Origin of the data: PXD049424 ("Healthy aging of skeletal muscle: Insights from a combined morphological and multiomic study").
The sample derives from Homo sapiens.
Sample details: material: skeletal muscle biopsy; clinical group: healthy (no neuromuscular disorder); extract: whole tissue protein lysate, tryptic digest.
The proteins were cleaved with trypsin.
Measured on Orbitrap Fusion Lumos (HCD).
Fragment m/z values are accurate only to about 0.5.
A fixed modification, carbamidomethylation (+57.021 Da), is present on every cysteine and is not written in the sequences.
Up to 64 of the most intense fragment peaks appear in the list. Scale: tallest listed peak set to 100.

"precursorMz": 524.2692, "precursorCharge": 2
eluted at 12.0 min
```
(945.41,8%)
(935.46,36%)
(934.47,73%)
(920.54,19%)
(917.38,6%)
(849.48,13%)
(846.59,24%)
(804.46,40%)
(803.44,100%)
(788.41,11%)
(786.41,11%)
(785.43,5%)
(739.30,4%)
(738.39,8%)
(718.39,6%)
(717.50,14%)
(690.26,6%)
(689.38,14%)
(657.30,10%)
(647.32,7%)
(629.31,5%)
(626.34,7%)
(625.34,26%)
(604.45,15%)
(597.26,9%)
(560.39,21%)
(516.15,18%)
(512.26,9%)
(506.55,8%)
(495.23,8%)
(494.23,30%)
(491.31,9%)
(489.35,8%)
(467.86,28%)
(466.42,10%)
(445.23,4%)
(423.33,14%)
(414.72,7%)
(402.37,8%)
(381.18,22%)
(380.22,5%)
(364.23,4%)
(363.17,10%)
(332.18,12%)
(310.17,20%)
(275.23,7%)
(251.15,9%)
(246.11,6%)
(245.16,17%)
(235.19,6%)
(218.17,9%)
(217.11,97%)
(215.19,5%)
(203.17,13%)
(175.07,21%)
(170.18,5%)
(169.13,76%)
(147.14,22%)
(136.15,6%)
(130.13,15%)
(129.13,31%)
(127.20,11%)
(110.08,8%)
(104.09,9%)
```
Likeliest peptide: IMNEHLYK (very strong, 99%)
Modified residues: none | Theoretical neutral mass: 1046.5219 Da | Precursor mass error: +1.9 ppm | Bond coverage: 7 of 7 | Order not shown by the fragments: none
What each peak is:
104.09	immonium M
110.08	immonium H
129.13	y1-H2O
136.15	immonium Y
147.14	y1
217.11	a2
245.16	b2
310.17	y2
402.37	y6^2+
423.33	y3
467.86	y7^2+
560.39	y4
597.26	a5
625.34	b5
626.34	b5 isotope
689.38	y5
690.26	y5 isotope
738.39	b6
739.30	b6 isotope
785.43	y6-H2O
786.41	y6-NH3
803.44	y6
804.46	y6 isotope
917.38	y7-NH3
934.47	y7
935.46	y7 isotope